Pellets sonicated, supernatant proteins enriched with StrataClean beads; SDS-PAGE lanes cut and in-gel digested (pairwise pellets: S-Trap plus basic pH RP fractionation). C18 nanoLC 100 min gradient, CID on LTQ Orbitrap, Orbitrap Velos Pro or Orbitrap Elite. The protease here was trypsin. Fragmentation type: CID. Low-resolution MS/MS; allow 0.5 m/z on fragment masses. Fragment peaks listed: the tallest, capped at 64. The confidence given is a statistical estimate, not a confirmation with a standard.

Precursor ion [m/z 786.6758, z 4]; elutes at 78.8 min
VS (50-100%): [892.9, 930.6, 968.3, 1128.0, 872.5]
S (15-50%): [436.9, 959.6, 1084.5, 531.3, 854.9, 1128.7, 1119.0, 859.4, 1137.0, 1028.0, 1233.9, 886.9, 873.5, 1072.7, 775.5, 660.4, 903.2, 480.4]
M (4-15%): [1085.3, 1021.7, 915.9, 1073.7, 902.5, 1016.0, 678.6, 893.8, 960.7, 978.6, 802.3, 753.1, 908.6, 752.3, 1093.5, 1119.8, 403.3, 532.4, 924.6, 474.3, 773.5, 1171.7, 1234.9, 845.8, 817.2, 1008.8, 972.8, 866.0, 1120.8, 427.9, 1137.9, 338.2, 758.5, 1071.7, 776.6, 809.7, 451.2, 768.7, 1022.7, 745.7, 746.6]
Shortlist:
1. ELLLNIDDLIVDKDHLIVISPDEGALDR | very strong, 99%
Modified residues: none
Chemical formula: C139H231N35O47
Calculated mass: 3142.6762 Da
Share of listed intensity explained: 67%
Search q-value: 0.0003
Protein: ribose-phosphate diphosphokinase (SAMN02745229_00560, A0A1M5TDH2)
Residues whose order the peaks leave open: E1-L2, I6-L16, L26-R28
Annotation:
* 403.3 = y3
* 436.9 = y8²⁺
* 474.3 = y4
* 480.4 = y9²⁺
* 531.3 = y5
* 532.4 = y5 iso1
* 660.4 = y6
* 678.6 = b6-H2O
* 775.5 = y7
* 776.6 = y7 iso1
* 854.9 = y23³⁺
* 872.5 = y8
* 873.5 = y8 iso1
* 892.9 = y24³⁺
* 908.6 = b8-H2O
* 930.6 = b16²⁺
* 959.6 = y9
* 960.7 = y9 iso1
* 968.3 = y26³⁺
* 1021.7 = b9-H2O
* 1072.7 = y10
* 1073.7 = y10 iso1
* 1084.5 = b19-H2O²⁺
* 1093.5 = b19²⁺
* 1128.0 = b20-H2O²⁺
* 1137.0 = b20²⁺
* 1171.7 = y11